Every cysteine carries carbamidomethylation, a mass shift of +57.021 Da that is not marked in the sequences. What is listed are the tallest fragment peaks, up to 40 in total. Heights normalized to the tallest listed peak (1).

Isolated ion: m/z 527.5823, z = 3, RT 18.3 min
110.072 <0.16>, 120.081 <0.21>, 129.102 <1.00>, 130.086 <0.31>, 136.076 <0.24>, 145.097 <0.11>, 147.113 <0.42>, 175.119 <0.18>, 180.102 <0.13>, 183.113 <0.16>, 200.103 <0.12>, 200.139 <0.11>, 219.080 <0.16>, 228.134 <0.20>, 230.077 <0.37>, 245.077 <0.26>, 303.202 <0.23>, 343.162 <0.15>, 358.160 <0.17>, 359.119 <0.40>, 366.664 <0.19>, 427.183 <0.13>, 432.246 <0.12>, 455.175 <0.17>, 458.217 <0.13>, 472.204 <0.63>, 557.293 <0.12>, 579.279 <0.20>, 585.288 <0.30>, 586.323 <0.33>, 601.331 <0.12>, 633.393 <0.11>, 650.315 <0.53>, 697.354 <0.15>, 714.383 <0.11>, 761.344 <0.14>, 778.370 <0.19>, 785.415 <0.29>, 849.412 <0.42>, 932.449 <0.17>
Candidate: INDEIM(ox)AQAM(ox)EGVK
Match confidence: firm
Modifications: oxidation on M6 and oxidation on M10; Molecular formula: C64H109N17O25S2; Calculated mass: 1579.7222 Da; Bond coverage: 11 of 13; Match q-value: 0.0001; Neutral mass: 1579.725 Da; Order not shown by the fragments: I1-N2, G12-V13
Interpreted peaks: 129.102 is y1-H2O, 472.204 is b4, 650.315 is y6, 147.113 is y1, 849.412 is y8, 359.119 is int. NDE, 230.077 is int. ND, 586.323 is y6-CH4SO, 130.086 is y1-NH3, 585.288 is b5, 785.415 is y8-CH4SO, 245.077 is int. DE, 303.202 is y3, 579.279 is y5, 228.134 is b2, 778.370 is y7, 358.160 is int. DEI, 932.449 is y9-CH4SO, 455.175 is b4-NH3, 219.080 is int. M(ox)A, 343.162 is b3, 761.344 is y7-NH3, 557.293 is a5, 200.103 is int. AQ, 432.246 is y4, 200.139 is a2

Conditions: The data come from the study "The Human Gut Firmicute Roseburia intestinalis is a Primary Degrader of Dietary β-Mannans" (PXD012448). Sampled organism(s): Roseburia intestinalis L1-82. Sample details: strain: L1-82; genome: PRJNA30005; medium: YCFA with 0.5% glucose; time: mid-exponential phase. Digested with trypsin. Recorded with HCD fragmentation (instrument: Q Exactive).